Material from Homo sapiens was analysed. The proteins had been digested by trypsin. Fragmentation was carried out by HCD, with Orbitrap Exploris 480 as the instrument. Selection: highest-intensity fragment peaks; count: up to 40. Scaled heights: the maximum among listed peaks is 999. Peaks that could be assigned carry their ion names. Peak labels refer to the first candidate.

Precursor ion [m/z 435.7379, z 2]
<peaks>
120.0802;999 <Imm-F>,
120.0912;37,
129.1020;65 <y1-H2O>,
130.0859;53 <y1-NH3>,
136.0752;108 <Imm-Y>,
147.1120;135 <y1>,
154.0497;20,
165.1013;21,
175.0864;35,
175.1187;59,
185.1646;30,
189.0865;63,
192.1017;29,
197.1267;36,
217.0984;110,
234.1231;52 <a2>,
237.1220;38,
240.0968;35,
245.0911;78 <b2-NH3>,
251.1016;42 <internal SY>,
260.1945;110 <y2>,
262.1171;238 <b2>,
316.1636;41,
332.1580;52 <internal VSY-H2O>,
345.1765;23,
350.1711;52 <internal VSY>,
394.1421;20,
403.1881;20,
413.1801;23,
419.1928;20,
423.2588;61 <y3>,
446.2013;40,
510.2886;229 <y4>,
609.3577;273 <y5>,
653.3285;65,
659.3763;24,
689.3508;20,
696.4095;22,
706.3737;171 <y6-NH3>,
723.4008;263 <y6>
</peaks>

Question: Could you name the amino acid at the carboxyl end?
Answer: Lysine, written K.

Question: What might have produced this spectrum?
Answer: FNVSYLK
Confidence: 99%
Alternative assignments: none

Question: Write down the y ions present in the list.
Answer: y1, y2, y3, y4, y5 and y6.